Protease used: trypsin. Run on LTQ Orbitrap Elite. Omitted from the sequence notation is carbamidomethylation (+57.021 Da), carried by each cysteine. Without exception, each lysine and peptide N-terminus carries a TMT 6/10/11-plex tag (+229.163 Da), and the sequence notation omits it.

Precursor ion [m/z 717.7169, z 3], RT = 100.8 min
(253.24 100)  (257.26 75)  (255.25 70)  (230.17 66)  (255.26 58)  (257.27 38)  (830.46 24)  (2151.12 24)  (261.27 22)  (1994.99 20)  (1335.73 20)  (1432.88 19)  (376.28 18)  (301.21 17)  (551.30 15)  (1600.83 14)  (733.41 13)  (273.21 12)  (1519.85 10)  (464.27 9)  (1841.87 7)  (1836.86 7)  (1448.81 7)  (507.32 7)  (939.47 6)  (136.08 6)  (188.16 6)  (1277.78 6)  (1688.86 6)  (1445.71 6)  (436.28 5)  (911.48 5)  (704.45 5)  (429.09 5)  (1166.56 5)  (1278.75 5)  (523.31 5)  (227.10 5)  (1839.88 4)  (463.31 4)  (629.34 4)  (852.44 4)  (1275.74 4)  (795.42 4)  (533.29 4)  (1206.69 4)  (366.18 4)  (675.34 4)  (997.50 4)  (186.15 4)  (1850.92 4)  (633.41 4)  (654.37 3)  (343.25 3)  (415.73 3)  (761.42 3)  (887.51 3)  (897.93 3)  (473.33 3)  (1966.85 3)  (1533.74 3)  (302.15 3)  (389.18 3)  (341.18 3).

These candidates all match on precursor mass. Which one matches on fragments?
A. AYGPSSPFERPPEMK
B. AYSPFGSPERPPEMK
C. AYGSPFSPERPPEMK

B, AYSPFGSPERPPEMK. The matched b and y ions number 8 for A, 13 for B and 10 for C.

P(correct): 99%
Marked peaks: imm(Y) = 136.08 | intact tag = 230.17 | a1 = 273.21 | b1 = 301.21 | internal-PFG = 302.15 | y1 = 376.28 | internal-SPFG = 389.18 | y5^2+ = 415.73 | a2 = 436.28 | b2 = 464.27 | y2 = 507.32 | a3 = 523.31 | b3-H2O = 533.29 | b3 = 551.30 | y4 = 733.41 | b5 = 795.42 | y5 = 830.46 | b6 = 852.44 | a7 = 911.48 | b7 = 939.47 | y12 = 1600.83 | y14 = 1850.92 | parent = 2151.12